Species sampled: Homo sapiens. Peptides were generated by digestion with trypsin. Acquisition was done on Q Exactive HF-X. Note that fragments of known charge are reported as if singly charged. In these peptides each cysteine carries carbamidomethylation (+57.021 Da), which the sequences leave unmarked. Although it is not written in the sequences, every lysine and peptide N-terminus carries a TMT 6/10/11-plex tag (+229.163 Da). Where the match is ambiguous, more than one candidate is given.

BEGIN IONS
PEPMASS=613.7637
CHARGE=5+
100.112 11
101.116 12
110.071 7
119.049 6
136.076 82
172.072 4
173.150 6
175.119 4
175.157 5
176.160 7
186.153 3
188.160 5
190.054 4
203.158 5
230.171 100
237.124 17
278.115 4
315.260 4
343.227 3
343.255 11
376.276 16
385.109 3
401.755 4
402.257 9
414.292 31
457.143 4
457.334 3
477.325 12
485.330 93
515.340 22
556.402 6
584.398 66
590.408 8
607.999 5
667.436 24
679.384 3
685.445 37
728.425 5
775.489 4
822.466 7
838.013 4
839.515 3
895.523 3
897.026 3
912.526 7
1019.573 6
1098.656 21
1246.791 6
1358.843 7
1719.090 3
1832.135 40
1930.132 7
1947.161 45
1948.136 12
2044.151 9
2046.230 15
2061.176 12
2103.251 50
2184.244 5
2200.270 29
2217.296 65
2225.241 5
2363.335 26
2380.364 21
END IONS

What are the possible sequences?
#1 LAAVTYNGVDNNKNKGQLTK (prob. 99%)

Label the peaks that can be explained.
y1 (376.276) | y2 (477.325) | y3 (590.408) | y5 (775.489) | y7 (1246.791) | y10 (1832.135) | y11 (1947.161) | y12 (2046.230) | y13 (2103.251) | y14 (2217.296) | y15 (2380.364) | b1 (343.255) | b2 (414.292) | b3 (485.330) | b4 (584.398) | b5 (685.445) | b8 (1019.573) | y11-17 (1930.132) | y14-17 (2200.270) | y15-17 (2363.335) | b5-18 (667.436) | a1 (315.260) | a3 (457.334) | a4 (556.402) | int(NG) (172.072) | int(YN) (278.115) | Y immonium (136.076) | whole tag (230.171)

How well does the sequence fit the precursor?
With a calculated m/z of 613.7643, the error comes to -1.0 ppm.

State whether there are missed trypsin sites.
n = 2; after K13 and K15.